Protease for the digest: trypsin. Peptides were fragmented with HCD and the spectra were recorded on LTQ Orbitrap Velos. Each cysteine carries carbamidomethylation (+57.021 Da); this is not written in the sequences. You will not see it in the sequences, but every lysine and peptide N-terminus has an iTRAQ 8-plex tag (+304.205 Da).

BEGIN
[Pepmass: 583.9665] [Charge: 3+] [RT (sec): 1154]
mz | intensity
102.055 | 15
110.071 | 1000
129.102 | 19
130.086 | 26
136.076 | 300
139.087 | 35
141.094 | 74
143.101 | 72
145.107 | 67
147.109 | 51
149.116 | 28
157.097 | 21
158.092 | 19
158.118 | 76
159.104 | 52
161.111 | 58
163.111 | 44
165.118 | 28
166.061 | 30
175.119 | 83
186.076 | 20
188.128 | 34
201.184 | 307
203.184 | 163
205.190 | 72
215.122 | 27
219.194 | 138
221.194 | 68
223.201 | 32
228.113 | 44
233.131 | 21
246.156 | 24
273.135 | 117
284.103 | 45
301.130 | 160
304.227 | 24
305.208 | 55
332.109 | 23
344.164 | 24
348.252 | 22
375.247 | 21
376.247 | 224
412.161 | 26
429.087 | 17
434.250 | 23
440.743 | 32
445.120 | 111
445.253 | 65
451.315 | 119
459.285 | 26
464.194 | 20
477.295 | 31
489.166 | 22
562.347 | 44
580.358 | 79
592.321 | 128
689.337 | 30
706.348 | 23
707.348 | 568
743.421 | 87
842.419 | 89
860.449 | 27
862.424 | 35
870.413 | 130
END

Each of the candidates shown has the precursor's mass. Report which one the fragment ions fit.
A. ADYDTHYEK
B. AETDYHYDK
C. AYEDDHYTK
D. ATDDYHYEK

Best fit: D
In terms of matched b and y ions, the counts are 6 for A, 2 for B, 2 for C and 9 for D.

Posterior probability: 99%
Fragment assignments: {"imm(E)": 102.055, "imm(H)": 110.071, "imm(Y)": 136.076, "int. YH-CO": 273.135, "int. YH": 301.130, "tag ion": 305.208, "int. TDD": 332.109, "a1": 348.252, "b1": 376.247, "y4++": 440.743, "y1": 451.315, "b2-H2O": 459.285, "int. YHY": 464.194, "b2": 477.295, "y2-H2O": 562.347, "y2": 580.358, "b3": 592.321, "b4-H2O": 689.337, "b4": 707.348, "y3": 743.421, "a5": 842.419, "b5": 870.413}